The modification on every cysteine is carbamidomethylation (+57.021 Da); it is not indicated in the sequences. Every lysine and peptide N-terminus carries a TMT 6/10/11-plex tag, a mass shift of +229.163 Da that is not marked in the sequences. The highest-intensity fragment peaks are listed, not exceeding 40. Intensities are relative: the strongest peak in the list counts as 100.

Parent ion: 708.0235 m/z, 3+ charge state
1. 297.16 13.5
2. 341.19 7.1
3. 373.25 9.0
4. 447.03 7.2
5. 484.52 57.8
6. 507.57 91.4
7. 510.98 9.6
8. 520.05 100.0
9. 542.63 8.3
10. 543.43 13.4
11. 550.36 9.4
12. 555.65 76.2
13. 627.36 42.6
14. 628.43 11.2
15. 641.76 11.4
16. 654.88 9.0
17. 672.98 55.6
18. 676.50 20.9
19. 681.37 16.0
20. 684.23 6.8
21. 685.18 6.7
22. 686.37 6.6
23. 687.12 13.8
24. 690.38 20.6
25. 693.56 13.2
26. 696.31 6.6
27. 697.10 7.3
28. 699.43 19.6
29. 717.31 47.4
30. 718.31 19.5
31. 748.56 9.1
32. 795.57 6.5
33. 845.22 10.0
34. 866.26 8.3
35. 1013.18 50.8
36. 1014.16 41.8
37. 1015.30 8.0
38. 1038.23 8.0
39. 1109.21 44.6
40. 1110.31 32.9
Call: ASPAAPADGAAPAQPSCPTR
How sure: 90%
Chemical formula: C86[13C]4H145N26[15N]O30S; Theoretical neutral mass: 2121.0476 Da; Precursor mass error: +0.5 ppm; Matched intensity: 55%; Cleavages seen: 6 of 19; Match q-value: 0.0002; Source protein: Isoform 2 of Calmodulin-regulated spectrin-associated protein 3 (CAMSAP3, Q9P1Y5-2); Location: 192-211; Protein's organism: Homo sapiens; Order not shown by the fragments: A1-A5, P6-A10, P12-A13, P15-C17, P18-R20
Labelled peaks:
1. 297.16 13.5 = ?
2. 341.19 7.1 = ?
3. 373.25 9.0 = y3
4. 447.03 7.2 = ?
5. 484.52 57.8 = ?
6. 507.57 91.4 = ?
7. 510.98 9.6 = ?
8. 520.05 100.0 = b10^2
9. 542.63 8.3 = y10^2
10. 543.43 13.4 = ?
11. 550.36 9.4 = ?
12. 555.65 76.2 = b11^2
13. 627.36 42.6 = b5
14. 628.43 11.2 = b5 M+1
15. 641.76 11.4 = ?
16. 654.88 9.0 = ?
17. 672.98 55.6 = ?
18. 676.50 20.9 = ?
19. 681.37 16.0 = ?
20. 684.23 6.8 = ?
21. 685.18 6.7 = ?
22. 686.37 6.6 = ?
23. 687.12 13.8 = ?
24. 690.38 20.6 = ?
25. 693.56 13.2 = ?
26. 696.31 6.6 = a6
27. 697.10 7.3 = ?
28. 699.43 19.6 = ?
29. 717.31 47.4 = y6
30. 718.31 19.5 = y6 M+1
31. 748.56 9.1 = y15^2
32. 795.57 6.5 = ?
33. 845.22 10.0 = y7
34. 866.26 8.3 = b17-H2O^2
35. 1013.18 50.8 = y9
36. 1014.16 41.8 = y9 M+1
37. 1015.30 8.0 = ?
38. 1038.23 8.0 = b10
39. 1109.21 44.6 = b11
40. 1110.31 32.9 = b11 M+1

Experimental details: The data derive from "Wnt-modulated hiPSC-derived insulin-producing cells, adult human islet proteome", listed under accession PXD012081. Sample organism: Homo sapiens. The sample: run type: fraction series; material: hiPSC-derived pancreatic endocrine cells and adult pancreatic islets (mixed in TMT pool); extract: basic pH reversed-phase peptide fraction. The proteins underwent trypsin digestion. Recorded with CID fragmentation (instrument: Orbitrap Fusion). Fragment m/z values are accurate only to about 0.5.